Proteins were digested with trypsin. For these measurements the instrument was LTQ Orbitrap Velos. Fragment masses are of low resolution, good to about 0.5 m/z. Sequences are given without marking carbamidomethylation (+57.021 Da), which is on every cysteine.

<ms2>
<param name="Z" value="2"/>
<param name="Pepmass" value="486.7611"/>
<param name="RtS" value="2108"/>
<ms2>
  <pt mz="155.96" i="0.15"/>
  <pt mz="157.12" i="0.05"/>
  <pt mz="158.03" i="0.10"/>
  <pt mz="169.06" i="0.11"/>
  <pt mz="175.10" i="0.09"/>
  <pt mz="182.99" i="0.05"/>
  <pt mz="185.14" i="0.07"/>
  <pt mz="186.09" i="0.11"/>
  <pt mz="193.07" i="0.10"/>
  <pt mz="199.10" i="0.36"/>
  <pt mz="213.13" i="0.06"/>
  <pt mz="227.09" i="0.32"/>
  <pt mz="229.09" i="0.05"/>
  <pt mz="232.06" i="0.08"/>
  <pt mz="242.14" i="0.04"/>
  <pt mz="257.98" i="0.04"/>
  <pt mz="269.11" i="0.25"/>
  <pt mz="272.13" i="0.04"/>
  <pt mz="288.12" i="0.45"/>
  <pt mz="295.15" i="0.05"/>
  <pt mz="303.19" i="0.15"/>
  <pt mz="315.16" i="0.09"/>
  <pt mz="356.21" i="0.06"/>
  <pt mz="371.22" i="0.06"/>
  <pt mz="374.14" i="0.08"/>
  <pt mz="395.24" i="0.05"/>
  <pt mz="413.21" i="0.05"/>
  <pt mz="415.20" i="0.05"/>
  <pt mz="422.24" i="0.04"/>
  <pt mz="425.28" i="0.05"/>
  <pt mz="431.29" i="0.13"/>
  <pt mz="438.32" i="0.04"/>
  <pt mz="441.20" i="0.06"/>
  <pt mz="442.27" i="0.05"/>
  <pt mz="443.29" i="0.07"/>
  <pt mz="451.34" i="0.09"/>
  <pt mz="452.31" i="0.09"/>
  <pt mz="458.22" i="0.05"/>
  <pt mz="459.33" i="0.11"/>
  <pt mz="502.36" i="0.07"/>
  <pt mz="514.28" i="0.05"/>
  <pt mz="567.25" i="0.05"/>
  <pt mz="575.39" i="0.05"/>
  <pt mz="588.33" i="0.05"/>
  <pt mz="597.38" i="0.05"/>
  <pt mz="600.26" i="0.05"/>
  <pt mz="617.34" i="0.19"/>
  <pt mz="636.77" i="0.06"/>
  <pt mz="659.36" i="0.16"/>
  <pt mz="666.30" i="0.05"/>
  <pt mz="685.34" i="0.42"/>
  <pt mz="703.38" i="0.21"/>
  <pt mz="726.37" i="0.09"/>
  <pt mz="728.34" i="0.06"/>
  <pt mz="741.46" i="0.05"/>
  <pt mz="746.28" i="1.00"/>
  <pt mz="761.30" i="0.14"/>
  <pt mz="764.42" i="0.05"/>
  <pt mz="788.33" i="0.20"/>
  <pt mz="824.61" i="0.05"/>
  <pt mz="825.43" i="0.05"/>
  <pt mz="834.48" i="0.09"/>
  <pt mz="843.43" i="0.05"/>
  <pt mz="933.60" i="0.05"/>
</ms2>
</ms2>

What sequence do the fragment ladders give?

For precursor m/z 486.7611 and charge 2+: neutral mass 971.508 Da.

Start at 19.018 (water plus a proton) and follow the y series from the C-terminus:
y1 175.10: +156.08 = R
y2 232.06: +56.96 = G
y3 303.19: +71.13 = A
y4 431.29: +128.10 = K/Q
y5 502.36: +71.07 = A
y6 617.34: +114.98 = D
y7 746.28: +128.94 = E
Delta (MH+ - last y): 226.23 = possibly E + P, or L/I + L/I

b series | from N-terminus | start H+ (1.007):
b2 227.09: +226.08 = possibly E + P, or L/I + L/I
b3 356.21: +129.12 = E
b(n) 741.46: +385.25 = a gap of unknown composition
Final b -> MH+ less water: 213.04 = possibly G + R, or N + V

Result: {226.08}EDA(K/Q)AGR, incomplete where a mass is shown.

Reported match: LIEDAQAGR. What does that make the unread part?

Gap 226.08 -> LI (226.168)
Total: 971.504 Da calculated, 971.508 Da from the precursor.

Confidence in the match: 99%
Assignments:
- 746.28: y_7
- 199.10: a_2
- 227.09: b_2
- 617.34: y_6
- 303.19: y_3
- 431.29: y_4
- 158.03: y_1-17
- 175.10: y_1
- 374.14: y_7(2+)
- 232.06: y_2
- 502.36: y_5
- 443.29: a_4
- 356.21: b_3
- 728.34: y_7-18
- 514.28: a_5
- 600.26: y_6-17
- 413.21: y_4-18
- 741.46: b_7